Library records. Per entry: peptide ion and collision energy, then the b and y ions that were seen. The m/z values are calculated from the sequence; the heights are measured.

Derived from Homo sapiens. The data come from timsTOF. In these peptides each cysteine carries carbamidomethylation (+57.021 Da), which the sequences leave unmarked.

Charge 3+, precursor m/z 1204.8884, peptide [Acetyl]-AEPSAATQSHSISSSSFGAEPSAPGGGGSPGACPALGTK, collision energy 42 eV
305.182|0.19 [y3]
418.266|0.31 [y4]
427.182|0.19 [b4]
486.253|0.59 [y10++]
489.303|0.15 [y5]
569.257|0.24 [b6]
586.356|0.41 [y6]
615.301|0.21 [y14++]
670.304|0.16 [b7]
692.338|0.54 [y16++]
727.856|0.28 [y17++]
746.387|0.11 [y7]
798.363|0.12 [b8]
819.899|1.00 [y19++]
874.445|0.08 [y9]
884.420|0.24 [y20++]
885.395|0.15 [b9]
887.898|0.30 [b18++]
919.939|0.12 [y21++]
923.416|0.53 [b19++]
948.449|0.42 [y22++]
971.498|0.26 [y10]
987.937|0.49 [b20++]
1021.984|0.24 [y23++]
1058.530|0.13 [y11]
1065.500|0.17 [y24++]
1079.980|0.39 [b22++]
1109.016|0.25 [y25++]
1115.498|0.38 [b23++]
1115.551|0.21 [y12]
1152.532|0.34 [y26++]
1164.025|0.14 [b24++]
1196.048|0.40 [y27++]
1222.570|0.14 [b12]
1229.594|0.20 [y14]
1278.068|0.41 [b28++]
1286.616|0.16 [y15]
1309.602|0.08 [b13]
1321.584|0.18 [b29++]
1383.669|0.11 [y16]
1396.634|0.11 [b14]
1434.139|0.14 [b32++]
1483.666|0.19 [b15]
1514.155|0.31 [b33++]
1570.698|0.14 [b16]
1638.790|0.14 [y19]

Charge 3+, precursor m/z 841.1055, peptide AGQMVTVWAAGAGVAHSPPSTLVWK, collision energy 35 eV
257.124|0.61 [b3]
333.192|0.66 [y2]
388.165|0.71 [b4]
432.261|0.26 [y3]
487.233|0.86 [b5]
576.314|0.56 [y10++]
588.281|0.56 [b6]
611.833|0.61 [y11++]
687.349|0.51 [b7]
689.878|0.57 [y13++]
725.396|0.40 [y14++]
733.424|0.20 [y6]
753.907|0.65 [y15++]
789.425|0.57 [y16++]
797.893|0.53 [b17++]
824.944|0.89 [y17++]
873.429|0.26 [b8]
917.984|1.00 [y18++]
927.530|0.22 [y8]
944.466|0.41 [b9]
967.518|0.31 [y19++]
1015.503|0.27 [b10]
1018.042|0.89 [y20++]
1067.576|0.17 [y21++]
1072.524|0.19 [b11]
1133.096|0.30 [y22++]
1151.621|0.14 [y10]
1321.726|0.24 [y12]

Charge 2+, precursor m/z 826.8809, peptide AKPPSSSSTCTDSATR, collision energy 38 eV
297.192|0.32 [b3]
434.236|0.69 [y4]
568.309|1.00 [b6]
998.421|0.27 [y9]
1356.570|0.27 [y13]

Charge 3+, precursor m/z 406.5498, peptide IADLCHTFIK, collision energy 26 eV
300.155|0.61 [b3]
323.190|0.56 [y5++]
355.668|0.16 [b6++]
403.205|1.00 [y6++]
407.265|0.33 [y3]
413.239|0.60 [b4]
508.313|0.28 [y4]
645.372|0.30 [y5]
805.403|0.34 [y6]
918.487|0.19 [y7]
958.445|0.31 [b8]
1033.514|0.18 [y8]

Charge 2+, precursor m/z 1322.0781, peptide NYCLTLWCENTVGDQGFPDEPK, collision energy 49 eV
551.228|0.37 [b4]
585.288|1.00 [y5]
652.276|0.55 [b5]
732.356|0.53 [y6]
765.360|0.30 [b6]
789.378|0.41 [y7]
917.436|0.33 [y8]
951.439|0.25 [b7]
1032.463|0.37 [y9]
1089.485|0.72 [y10]
1111.470|0.44 [b8]
1188.553|0.67 [y11]
1289.601|0.24 [y12]
1354.555|0.50 [b10]
1403.644|0.20 [y13]
1532.686|0.30 [y14]

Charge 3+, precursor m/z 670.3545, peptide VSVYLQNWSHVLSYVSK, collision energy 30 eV
333.213|0.28 [y3]
398.234|0.08 [y7++]
449.239|0.17 [b4]
562.324|0.19 [b5]
583.309|0.43 [y5]
603.319|0.12 [y10++]
660.341|0.30 [y11++]
690.382|0.14 [b6]
696.393|0.24 [y6]
713.878|0.18 [b12++]
724.370|0.28 [y12++]
780.912|0.74 [y13++]
795.461|0.14 [y7]
862.444|1.00 [y14++]
911.978|0.65 [y15++]
932.520|0.17 [y8]
955.494|0.26 [y16++]
1019.552|0.15 [y9]
1077.536|0.16 [b9]
1205.631|0.35 [y10]
1214.595|0.17 [b10]
1319.674|0.13 [y11]
1447.733|0.26 [y12]

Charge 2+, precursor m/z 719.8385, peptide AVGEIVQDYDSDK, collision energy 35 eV
228.134|0.19 [b3]
349.172|0.24 [y3]
357.177|1.00 [b4]
464.199|0.32 [y4]
470.261|0.44 [b5]
569.329|0.39 [b6]
627.262|0.50 [y5]
697.388|0.23 [b7]
742.289|0.31 [y6]
812.415|0.16 [b8]
870.348|0.77 [y7]
969.416|0.61 [y8]
975.478|0.29 [b9]
1082.500|0.15 [y9]
1090.505|0.18 [b10]
1177.537|0.15 [b11]
1211.543|0.38 [y10]
1268.564|0.29 [y11]
1292.564|0.20 [b12]

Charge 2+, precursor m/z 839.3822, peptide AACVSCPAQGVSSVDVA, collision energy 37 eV
303.112|0.44 [b3]
402.181|0.41 [b4]
489.213|0.36 [b5]
577.283|0.21 [y6]
649.243|1.00 [b6]
676.351|0.22 [y7]
733.373|0.54 [y8]
746.296|0.17 [b7]
817.333|0.44 [b8]
861.431|0.42 [y9]
945.392|0.23 [b9]
1002.413|0.49 [b10]
1029.521|0.30 [y11]
1101.482|0.18 [b11]
1188.514|0.55 [b12]
1189.552|0.31 [y12]
1275.546|0.16 [b13]
1374.614|0.22 [b14]
1489.641|0.16 [b15]

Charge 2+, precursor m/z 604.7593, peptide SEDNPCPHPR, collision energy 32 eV
217.082|0.13 [b2]
272.172|0.27 [y2]
332.109|0.13 [b3]
409.231|0.12 [y3]
446.152|0.06 [b4]
506.283|0.48 [y4]
543.205|0.05 [b5]
666.314|0.13 [y5]
703.235|0.09 [b6]
763.367|1.00 [y6]
877.410|0.18 [y7]
937.347|0.08 [b8]
992.437|0.22 [y8]
1034.400|0.04 [b9]

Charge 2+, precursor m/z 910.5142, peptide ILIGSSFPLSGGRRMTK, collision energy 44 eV
340.259|0.90 [b3]
718.413|0.85 [b7]
815.466|1.00 [b8]
1441.827|0.27 [b14]
1480.769|0.52 [y14]

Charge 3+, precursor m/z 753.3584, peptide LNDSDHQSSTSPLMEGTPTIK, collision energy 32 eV
449.188|0.56 [b8++]
458.297|0.64 [y4]
543.228|1.00 [b10++]
543.797|0.48 [y10++]
559.345|0.36 [y5]
587.313|0.40 [y11++]
616.366|0.61 [y6]
682.279|0.38 [b6]
691.813|0.38 [b13++]
745.409|0.36 [y7]
757.333|0.95 [b14++]
810.338|0.43 [b7]
821.854|0.31 [b15++]
850.365|0.64 [b16++]
876.450|0.33 [y8]
897.370|0.27 [b8]
900.889|0.29 [b17++]
958.457|0.54 [y18++]
984.402|0.29 [b9]
989.534|0.27 [y9]
1015.970|0.51 [y19++]
1085.449|0.45 [b10]
1086.586|0.19 [y10]
1172.481|0.27 [b11]
1274.666|0.20 [y12]

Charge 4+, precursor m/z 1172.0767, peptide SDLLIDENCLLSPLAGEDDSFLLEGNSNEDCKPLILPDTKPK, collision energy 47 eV
244.166|0.57 [y2]
316.150|0.35 [b3]
429.234|1.00 [b4]
473.308|0.26 [y4]
542.318|0.54 [b5]
657.345|0.61 [b6]
685.388|0.39 [y6]
705.413|0.13 [y12++]
798.472|0.27 [y7]
900.431|0.48 [b8]
985.007|0.25 [y17++]
1013.517|0.17 [y18++]
1060.462|0.17 [b9]
1078.039|0.27 [y19++]
1134.581|0.69 [y20++]
1173.546|0.72 [b10]
1191.123|0.54 [y21++]
1264.657|0.32 [y22++]
1286.630|0.43 [b11]
1373.662|0.18 [b12]
1423.200|0.29 [y25++]
1516.232|0.34 [y27++]
1608.292|0.16 [y29++]
1656.819|0.25 [y30++]

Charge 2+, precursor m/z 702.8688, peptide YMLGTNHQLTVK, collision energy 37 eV
460.313|1.00 [y4]
465.217|0.89 [b4]
839.473|0.40 [y7]
940.521|0.86 [y8]
997.543|0.99 [y9]
1058.509|0.45 [b9]
1110.627|0.88 [y10]
1258.625|0.42 [b11]

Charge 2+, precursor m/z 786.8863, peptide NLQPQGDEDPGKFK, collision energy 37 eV
228.134|1.00 [b2]
294.181|0.49 [y2]
356.193|0.58 [b3]
576.350|0.94 [y5]
581.304|0.27 [b5]
691.377|0.52 [y6]
820.420|0.45 [y7]
882.395|0.46 [b8]
992.468|0.72 [y9]
997.422|0.35 [b9]
1151.496|0.22 [b11]
1217.580|0.61 [y11]
1345.638|0.30 [y12]